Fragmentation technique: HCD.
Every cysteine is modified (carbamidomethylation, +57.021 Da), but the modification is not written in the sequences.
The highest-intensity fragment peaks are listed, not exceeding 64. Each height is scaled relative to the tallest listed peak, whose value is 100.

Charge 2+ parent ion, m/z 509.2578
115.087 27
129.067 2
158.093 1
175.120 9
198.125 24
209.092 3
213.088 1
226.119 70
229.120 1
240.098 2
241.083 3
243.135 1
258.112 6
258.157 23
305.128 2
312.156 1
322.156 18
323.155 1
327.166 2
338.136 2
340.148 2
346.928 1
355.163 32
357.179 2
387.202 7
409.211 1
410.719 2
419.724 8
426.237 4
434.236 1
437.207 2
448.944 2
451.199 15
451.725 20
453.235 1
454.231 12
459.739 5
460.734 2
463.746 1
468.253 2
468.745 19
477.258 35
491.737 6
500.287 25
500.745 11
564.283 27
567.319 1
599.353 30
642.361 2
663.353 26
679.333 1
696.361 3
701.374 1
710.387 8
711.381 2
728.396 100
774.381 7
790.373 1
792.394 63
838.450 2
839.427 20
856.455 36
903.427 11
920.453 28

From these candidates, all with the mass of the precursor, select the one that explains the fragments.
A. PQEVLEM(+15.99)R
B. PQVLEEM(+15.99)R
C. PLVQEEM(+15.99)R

The answer is A. How many b and y ions does each candidate match? 13 for A, 9 for B and 7 for C.

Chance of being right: 0.99
Explained peaks:
y1-NH3: 158.093
y1: 175.120
a2: 198.125
b2-NH3: 209.092
b2: 226.119
int. EV: 229.120
int. QE-H2O: 240.098
int. LE: 243.135
int. QE: 258.112
y2-CH4SO: 258.157
y2-NH3: 305.128
y2: 322.156
a3: 327.166
b3-NH3: 338.136
b3: 355.163
int. QEV: 357.179
y3-CH4SO: 387.202
a4: 426.237
b4-NH3: 437.207
y3: 451.199
y7-H2O++: 451.725
b4: 454.231
y7++: 460.734
prec-CH4SO++: 477.258
y4-CH4SO: 500.287
prec-NH3++: 500.745
y4: 564.283
b5: 567.319
y5-CH4SO: 599.353
y5: 663.353
b6-NH3: 679.333
b6: 696.361
y6-CH4SO: 728.396
y6-H2O: 774.381
y6: 792.394
y7-CH4SO: 856.455
y7-NH3: 903.427
y7: 920.453